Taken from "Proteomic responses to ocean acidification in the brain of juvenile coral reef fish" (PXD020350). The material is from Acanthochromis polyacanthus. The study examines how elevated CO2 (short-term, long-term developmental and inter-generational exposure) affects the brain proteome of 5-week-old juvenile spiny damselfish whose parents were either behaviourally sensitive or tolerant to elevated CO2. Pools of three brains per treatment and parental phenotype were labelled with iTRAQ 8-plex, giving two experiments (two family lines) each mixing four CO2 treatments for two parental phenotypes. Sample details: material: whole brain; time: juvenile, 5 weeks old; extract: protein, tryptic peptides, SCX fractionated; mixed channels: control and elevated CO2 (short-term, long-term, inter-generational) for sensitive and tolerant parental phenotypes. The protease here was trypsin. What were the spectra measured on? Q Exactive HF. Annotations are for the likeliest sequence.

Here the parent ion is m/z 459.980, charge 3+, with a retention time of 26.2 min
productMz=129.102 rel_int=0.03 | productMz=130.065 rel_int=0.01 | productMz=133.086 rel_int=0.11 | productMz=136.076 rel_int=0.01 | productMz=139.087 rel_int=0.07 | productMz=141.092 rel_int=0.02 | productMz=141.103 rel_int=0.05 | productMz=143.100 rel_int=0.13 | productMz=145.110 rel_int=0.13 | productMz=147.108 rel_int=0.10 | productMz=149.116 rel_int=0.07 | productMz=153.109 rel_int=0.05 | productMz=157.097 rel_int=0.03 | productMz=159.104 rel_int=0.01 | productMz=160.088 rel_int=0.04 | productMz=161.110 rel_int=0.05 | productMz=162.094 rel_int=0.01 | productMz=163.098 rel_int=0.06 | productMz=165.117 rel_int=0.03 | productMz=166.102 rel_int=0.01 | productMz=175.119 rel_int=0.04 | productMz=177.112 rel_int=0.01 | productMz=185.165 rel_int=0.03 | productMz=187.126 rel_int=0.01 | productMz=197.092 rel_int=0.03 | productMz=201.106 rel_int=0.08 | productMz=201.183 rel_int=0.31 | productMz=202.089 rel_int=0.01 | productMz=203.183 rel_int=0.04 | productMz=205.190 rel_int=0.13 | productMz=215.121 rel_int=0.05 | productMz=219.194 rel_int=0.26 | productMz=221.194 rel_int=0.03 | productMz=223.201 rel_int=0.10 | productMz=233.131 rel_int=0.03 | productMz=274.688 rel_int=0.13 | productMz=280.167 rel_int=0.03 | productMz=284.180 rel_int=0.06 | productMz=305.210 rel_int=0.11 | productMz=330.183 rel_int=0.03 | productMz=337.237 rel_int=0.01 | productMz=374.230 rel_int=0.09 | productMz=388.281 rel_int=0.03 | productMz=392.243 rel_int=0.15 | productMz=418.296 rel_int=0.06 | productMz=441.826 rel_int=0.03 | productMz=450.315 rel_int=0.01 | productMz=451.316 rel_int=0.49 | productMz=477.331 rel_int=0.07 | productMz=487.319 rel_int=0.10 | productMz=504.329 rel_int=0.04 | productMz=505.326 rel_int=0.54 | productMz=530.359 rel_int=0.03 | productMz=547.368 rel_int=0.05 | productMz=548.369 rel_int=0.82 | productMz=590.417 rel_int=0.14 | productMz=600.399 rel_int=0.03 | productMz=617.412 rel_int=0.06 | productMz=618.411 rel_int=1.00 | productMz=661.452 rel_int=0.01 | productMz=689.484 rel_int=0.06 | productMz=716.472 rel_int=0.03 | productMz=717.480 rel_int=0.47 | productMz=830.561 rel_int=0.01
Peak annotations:
* 451.32 = y1 +K[+304.2054]
* 548.37 = y2 +P
* 274.69 = y2^2+
* 661.45 = y3 +I
* 392.24 = b1 +[+304.2054]-S
* 505.33 = b2 +L
* 618.41 = b3 +L
* 717.48 = b4 +V
* 830.56 = b5 +I
* 530.36 = y2-H2O
* 487.32 = b2-H2O
* 600.40 = b3-H2O
* 477.33 = a2
* 590.42 = a3
* 689.48 = a4
* 305.21 = tag ion
Sequence: [+304.2054]-SLLVIPK[+304.2054] [0.98]
Theoretical neutral mass: 1376.9216 Da | Bonds covered: 6 of 6 | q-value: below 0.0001